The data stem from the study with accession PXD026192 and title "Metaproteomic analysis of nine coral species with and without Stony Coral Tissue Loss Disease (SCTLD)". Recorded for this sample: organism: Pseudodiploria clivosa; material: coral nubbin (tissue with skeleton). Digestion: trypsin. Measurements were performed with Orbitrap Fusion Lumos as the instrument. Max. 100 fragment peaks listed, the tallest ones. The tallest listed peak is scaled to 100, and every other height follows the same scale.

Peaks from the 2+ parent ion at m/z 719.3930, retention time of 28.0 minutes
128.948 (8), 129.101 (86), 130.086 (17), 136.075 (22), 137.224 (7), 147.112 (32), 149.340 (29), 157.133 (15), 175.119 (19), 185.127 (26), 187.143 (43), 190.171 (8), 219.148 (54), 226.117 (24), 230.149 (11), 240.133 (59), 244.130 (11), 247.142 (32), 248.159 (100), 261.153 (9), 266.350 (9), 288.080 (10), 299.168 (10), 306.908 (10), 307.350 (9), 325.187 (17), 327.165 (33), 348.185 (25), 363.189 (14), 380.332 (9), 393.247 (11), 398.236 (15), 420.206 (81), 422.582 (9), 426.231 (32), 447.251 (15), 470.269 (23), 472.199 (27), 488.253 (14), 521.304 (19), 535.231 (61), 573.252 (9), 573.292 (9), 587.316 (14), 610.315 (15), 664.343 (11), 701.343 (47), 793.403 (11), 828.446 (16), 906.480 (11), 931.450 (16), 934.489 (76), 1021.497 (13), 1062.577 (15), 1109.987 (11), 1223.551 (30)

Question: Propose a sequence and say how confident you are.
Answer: FVEKPQVYVSNK - 0.99

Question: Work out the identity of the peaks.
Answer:
129.101: y1-H2O
130.086: y1-NH3
136.075: immonium Y
147.112: y1
219.148: a2
244.130: y2-NH3
247.142: b2
261.153: y2
325.187: int. PQV
348.185: y3
447.251: y4
587.316: y10-H2O++
610.315: y5
828.446: b7
934.489: y8
1062.577: y9

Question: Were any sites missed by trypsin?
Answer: Missed cleavages: none.

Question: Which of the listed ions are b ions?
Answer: b2 and b7.

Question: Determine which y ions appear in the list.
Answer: y1, y2, y3, y4, y5, y8 and y9.